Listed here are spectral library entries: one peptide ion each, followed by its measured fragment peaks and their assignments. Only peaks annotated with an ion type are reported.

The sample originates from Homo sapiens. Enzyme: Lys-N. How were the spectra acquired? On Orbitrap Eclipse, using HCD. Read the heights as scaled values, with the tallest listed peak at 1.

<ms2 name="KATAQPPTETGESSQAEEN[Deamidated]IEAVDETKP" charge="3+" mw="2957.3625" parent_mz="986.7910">
<productMz>230.150 244.166 245.076 301.148 346.122 483.256 500.282 589.283 688.348 693.327 759.376 784.371 792.876 888.427 924.473 1001.507 1116.546 1211.577 1212.587 1245.570 1298.628 1374.618 1385.657 1445.678 1584.769</productMz>
<i>0.37 0.14 0.15 0.11 0.13 0.43 1.00 0.52 0.21 0.12 0.17 0.16 0.16 0.27 0.22 0.15 0.17 0.21 0.23 0.15 0.14 0.23 0.20 0.21 0.16</i>
<ion>"int(TK)" "y2" "int(EN[Deamidated])" "int(TAQ)" "int(DET)" "b5-NH3" "b5" "y5" "y6" "b14²⁺" "y7" "b16-NH3²⁺" "b16²⁺" "y8" "b9" "y9" "y10" "b12" "b12 iso1" "y11" "b13" "y12" "b14" "y13" "b16"</ion>
</ms2>
Certainty: 98%

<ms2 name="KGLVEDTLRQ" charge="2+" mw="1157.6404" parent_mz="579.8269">
<productMz>147.076 168.114 169.097 186.124 215.137 281.194 282.177 286.150 299.209 370.278 398.275 506.795 517.308 570.816 571.307 632.336 642.342 761.378 860.443 973.528 1030.546</productMz>
<i>0.07 0.07 0.08 0.10 0.06 0.07 0.08 0.08 0.14 0.09 0.12 0.09 0.24 0.12 0.20 0.25 0.10 0.65 0.53 0.21 1.00</i>
<ion>"y1" "b2-H2O" "b2-NH3" "b2" "int(TL)" "b3-H2O" "b3-NH3" "y2-NH3" "b3" "a4" "b4" "b9²⁺" "y4" "precursor-H2O²⁺" "precursor-NH3²⁺" "y5" "b6" "y6" "y7" "y8" "y9"</ion>
</ms2>
Certainty: 99%

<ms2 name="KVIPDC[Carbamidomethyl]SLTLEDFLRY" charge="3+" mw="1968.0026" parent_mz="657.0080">
<productMz>120.080 136.076 338.183 341.256 598.334 713.354 800.388 842.407 955.495 996.520 1014.512 1056.535</productMz>
<i>0.50 0.26 0.22 0.29 0.56 1.00 0.33 0.97 0.54 0.25 0.37 0.58</i>
<ion>"immonium F" "immonium Y" "y2" "b3" "y4" "b6" "b7" "y6" "y7" "b9-H2O" "b9" "y8"</ion>
</ms2>
Certainty: 99%

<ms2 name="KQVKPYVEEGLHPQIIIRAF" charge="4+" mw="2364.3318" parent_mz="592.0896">
<productMz>120.081 136.076 226.119 239.150 240.134 261.124 263.137 356.232 437.213 479.296 506.304 547.829 619.392 697.405 704.872 732.479 752.911 753.418 761.920 811.459 843.518 860.538 892.982 941.510 957.588 1094.647</productMz>
<i>0.30 0.45 0.41 0.13 0.19 0.11 0.19 0.17 0.71 0.35 0.14 0.17 0.32 0.26 0.19 0.53 0.17 0.19 0.48 0.34 0.21 0.28 0.19 0.35 1.00 0.14</i>
<ion>"b2-H2O²⁺" "immonium Y" "int(PQ)" "b2-H2O" "b2-NH3" "int(PY)" "int(YV)" "b3" "int(EGLH)" "y8²⁺" "y4" "y9²⁺" "y5" "y12²⁺" "b12²⁺" "y6" "y13-H2O²⁺" "b13²⁺" "y13²⁺" "y14²⁺" "b7" "y7" "y15²⁺" "y16²⁺" "y8" "y9"</ion>
</ms2>
Certainty: 99%